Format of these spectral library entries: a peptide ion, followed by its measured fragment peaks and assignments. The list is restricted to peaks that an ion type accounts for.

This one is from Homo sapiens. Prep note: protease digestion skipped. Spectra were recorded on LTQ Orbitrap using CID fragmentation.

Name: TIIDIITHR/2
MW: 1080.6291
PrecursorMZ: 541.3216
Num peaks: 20
175.119 4 y1
187.144 39 a2
215.138 20 b2
312.177 9 y2
320.199 7 y5 2+
342.201 5 int. IID
377.712 5 y6 2+
413.224 43 y3
425.238 14 b4-H2O
434.255 75 y7 2+
443.249 15 b4
490.797 5 y8 2+
526.308 60 y4
528.340 4 a5
556.334 8 b5
639.393 41 y5
651.404 4 b6-H2O
754.419 72 y6
867.502 100 y7
907.526 4 b8
Confidence in the match: very high, 99%

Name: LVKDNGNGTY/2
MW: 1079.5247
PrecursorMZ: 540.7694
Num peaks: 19
182.081 14 y1
185.164 17 a2
213.159 15 b2
283.128 16 y2
322.138 5 y3-H2O
441.226 13 b9-H2O 2+
441.722 12 b9-NH3 2+
450.231 11 b9 2+
456.280 5 b4
531.762 92 precursor-H2O 2+
570.324 6 b5
740.284 12 y7
741.388 9 b7
798.413 5 b8
850.368 7 y8-H2O
851.356 10 y8-NH3
868.377 100 y8
882.430 8 b9-NH3
899.457 32 b9
Confidence in the match: very high, 99%

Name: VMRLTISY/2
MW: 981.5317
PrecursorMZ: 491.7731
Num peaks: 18
182.081 29 y1
201.123 3 int. IS
203.120 3 a2
251.102 5 y2-H2O
269.112 63 y2
382.196 10 y3
387.215 9 b3
392.228 7 b7-H2O 2+
401.234 7 b7 2+
482.767 21 precursor-H2O 2+
500.299 6 b4
596.328 6 y5
601.348 21 b5
714.432 100 b6
752.425 16 y6
783.451 4 b7-H2O
801.463 71 b7
883.469 2 y7
Confidence in the match: very high, 99%